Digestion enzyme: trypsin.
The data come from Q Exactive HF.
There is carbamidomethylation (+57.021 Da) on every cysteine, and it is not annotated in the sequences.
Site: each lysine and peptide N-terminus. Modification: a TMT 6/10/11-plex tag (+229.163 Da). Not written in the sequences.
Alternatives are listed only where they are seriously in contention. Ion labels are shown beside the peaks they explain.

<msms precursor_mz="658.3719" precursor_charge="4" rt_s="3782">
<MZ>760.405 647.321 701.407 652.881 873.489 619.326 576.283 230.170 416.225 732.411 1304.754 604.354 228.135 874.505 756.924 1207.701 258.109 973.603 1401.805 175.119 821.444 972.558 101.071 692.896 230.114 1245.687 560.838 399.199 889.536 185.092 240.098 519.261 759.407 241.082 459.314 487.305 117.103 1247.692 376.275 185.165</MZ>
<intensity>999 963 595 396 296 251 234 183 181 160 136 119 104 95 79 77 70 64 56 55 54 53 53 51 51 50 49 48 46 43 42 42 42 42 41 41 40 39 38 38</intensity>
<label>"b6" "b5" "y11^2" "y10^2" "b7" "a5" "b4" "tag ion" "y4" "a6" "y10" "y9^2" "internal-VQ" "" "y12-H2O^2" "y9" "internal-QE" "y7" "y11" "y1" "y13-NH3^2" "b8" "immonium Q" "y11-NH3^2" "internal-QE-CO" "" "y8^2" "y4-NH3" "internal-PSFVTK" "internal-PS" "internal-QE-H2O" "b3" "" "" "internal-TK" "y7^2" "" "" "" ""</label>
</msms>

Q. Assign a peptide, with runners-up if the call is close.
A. DSSGALIVQEPPSFVTKPGSR - 99%